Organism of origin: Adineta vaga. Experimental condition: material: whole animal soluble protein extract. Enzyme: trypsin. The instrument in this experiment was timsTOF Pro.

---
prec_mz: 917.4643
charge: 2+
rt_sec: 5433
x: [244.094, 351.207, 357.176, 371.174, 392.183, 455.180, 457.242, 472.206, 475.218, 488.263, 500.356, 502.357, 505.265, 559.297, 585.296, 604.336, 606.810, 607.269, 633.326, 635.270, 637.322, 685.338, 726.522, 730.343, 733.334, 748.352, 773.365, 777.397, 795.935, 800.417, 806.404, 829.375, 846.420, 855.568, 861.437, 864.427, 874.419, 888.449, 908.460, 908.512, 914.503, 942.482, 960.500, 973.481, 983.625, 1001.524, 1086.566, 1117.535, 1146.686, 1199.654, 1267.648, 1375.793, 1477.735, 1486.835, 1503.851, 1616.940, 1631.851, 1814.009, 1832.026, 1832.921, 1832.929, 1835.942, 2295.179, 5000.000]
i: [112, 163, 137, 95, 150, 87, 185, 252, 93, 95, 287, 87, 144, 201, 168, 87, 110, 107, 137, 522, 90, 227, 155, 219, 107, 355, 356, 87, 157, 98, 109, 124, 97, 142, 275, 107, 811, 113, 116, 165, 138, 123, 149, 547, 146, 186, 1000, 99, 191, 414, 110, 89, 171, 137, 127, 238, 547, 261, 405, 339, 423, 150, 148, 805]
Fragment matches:
351.207: y3
773.365: y6
874.419: y7
973.481: y8
1086.566: y9
1199.654: y10
1477.735: y12
244.094: b2
357.176: b3
472.206: b4
635.270: b5
748.352: b6
861.437: b7
960.500: b8
455.180: b4-NH3
730.343: b6-H2O
942.482: b8-H2O
607.269: a5
908.460: precursor-H2O 2+
392.183: internal IDY
505.265: internal IDYI
Leading candidate: DQIDYILVTC[Carbamidomethyl]YVGFK
ID confidence: firm
Chemical formula: C85H128N18O25S; Theoretical neutral mass: 1832.9019 Da; Intensity explained: 44%; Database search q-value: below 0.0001; Precursor neutral mass: 1832.914 Da
Another precursor seems to contribute: NSPC[Carbamidomethyl]ILFIDEIDAIGR, 2+, precursor 916.97. Ions: b6 685.338, y8 888.449, y9 1001.524, y14 1631.851